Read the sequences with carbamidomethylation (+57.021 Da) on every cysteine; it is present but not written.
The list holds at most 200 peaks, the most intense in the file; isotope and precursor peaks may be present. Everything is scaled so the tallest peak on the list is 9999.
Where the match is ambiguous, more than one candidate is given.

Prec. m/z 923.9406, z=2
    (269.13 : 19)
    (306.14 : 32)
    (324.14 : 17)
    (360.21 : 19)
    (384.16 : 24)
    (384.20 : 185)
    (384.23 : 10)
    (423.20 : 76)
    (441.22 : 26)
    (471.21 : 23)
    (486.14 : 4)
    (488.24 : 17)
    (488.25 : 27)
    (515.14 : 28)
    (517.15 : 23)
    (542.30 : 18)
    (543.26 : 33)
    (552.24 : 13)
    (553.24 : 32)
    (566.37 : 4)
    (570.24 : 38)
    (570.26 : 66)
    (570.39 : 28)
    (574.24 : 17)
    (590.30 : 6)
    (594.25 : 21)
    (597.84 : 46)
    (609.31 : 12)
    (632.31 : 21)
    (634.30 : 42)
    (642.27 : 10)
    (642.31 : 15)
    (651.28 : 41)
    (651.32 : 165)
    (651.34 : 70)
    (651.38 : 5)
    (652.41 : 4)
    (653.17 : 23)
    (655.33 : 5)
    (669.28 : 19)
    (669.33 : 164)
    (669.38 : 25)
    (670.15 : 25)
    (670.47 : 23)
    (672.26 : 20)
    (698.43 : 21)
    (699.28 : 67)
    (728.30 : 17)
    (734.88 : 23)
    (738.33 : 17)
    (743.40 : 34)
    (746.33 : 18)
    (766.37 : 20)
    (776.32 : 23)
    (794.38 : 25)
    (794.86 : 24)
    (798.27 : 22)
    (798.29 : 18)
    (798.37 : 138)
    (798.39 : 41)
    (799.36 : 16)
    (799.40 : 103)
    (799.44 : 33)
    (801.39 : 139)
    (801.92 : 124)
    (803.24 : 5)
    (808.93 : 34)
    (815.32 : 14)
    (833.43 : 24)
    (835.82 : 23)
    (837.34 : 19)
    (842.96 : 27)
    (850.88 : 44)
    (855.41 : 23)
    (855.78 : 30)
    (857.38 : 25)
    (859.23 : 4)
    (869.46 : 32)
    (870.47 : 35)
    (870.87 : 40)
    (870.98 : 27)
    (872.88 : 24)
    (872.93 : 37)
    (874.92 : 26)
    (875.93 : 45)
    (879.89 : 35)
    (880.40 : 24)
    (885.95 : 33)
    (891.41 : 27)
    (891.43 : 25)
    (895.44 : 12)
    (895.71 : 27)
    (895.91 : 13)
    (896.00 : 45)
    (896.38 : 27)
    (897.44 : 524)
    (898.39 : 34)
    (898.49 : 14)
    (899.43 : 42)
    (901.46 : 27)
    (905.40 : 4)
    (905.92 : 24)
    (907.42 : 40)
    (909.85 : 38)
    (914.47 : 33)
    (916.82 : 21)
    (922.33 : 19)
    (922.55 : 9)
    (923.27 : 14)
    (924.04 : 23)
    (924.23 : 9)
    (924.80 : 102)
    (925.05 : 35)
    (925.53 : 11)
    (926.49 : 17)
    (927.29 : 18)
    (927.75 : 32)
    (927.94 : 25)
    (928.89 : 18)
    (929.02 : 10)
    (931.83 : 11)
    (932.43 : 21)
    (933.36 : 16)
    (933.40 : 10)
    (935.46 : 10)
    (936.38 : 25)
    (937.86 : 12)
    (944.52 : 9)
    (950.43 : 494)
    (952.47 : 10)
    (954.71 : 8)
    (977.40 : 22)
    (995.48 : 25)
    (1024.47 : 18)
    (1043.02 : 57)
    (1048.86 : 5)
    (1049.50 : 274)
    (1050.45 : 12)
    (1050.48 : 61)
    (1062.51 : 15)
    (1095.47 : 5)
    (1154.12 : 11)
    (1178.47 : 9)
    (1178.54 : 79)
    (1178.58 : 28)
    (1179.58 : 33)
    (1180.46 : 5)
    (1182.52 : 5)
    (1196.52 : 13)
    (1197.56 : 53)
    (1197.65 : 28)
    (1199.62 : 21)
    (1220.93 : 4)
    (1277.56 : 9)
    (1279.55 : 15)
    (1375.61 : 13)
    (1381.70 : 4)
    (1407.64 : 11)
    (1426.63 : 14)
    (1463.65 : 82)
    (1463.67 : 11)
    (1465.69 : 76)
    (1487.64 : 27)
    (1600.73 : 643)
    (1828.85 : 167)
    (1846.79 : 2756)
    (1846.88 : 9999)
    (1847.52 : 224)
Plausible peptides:
  VFHGEVEVPSDYQGQR (good)
Modified residues: none
Theoretical neutral mass: 1845.8646 Da
Mass error: +1.1 ppm
Matched intensity: 65%
Order not fixed by the main ion series: V1-F2, P9-D11, Q13-R16
Assignments: b3 = 384.20, b4 = 441.22, y4 = 488.25, b5 = 570.26, y5-NH3 = 634.30, y5 = 651.32, b6 = 669.33, b7 = 798.37, b8 = 897.44, y8-H2O = 932.43, y8-NH3 = 933.40, y8 = 950.43, y9 = 1049.50, y10 = 1178.54, y13 = 1463.67, y14 = 1600.73, parent = 1846.88

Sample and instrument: Digestion was done with trypsin. Mass spectrometer autoflex, fragmentation CID.